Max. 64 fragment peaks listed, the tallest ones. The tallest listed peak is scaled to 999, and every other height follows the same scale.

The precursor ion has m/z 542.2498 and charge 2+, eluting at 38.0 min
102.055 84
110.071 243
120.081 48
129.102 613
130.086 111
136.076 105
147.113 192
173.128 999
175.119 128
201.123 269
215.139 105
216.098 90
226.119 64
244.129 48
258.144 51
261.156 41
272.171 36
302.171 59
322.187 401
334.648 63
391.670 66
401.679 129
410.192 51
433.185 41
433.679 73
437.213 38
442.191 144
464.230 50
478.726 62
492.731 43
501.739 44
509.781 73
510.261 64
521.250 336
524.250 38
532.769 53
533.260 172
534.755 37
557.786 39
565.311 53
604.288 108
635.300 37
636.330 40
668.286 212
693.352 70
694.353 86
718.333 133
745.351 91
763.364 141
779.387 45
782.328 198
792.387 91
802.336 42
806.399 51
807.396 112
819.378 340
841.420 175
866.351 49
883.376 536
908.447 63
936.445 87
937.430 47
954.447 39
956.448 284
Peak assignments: 175.119 [y1 +R]; 464.230 [y4 +GTM]; 521.250 [y5 +G]; 668.286 [y6 +M(+15.99)]; 334.648 [y6^2+]; 782.328 [y7 +N]; 391.670 [y7^2+]; 883.376 [y8 +T]; 442.191 [y8^2+]; 201.123 [b2 +SI]; 302.171 [b3 +T]; 604.288 [y6-CH4SO]; 718.333 [y7-CH4SO]; 819.378 [y8-CH4SO]; 866.351 [y8-NH3]; 410.192 [y8-CH4SO^2+]; 433.185 [y8-H2O^2+]; 433.679 [y8-NH3^2+]; 173.128 [a2]; 216.098 [internal GGT]
Peptide: SITNM(+15.99)GGTMR [99%]
Modified residues: oxidation on M5
Elemental formula: C41H74N14O16S2
Monoisotopic mass: 1082.4849 Da
Precursor mass error: +0.2 ppm
Explained intensity: 47%
Bond coverage: 6 of 9
Protein match: CTP synthase (pyrG, A0A6N2SFB1)
Position in protein: 426-435

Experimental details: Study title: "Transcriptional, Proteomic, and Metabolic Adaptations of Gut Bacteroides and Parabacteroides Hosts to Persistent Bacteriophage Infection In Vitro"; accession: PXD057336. Peptides were generated by digestion with trypsin. Instrument and fragmentation method: Orbitrap Exploris 480, HCD.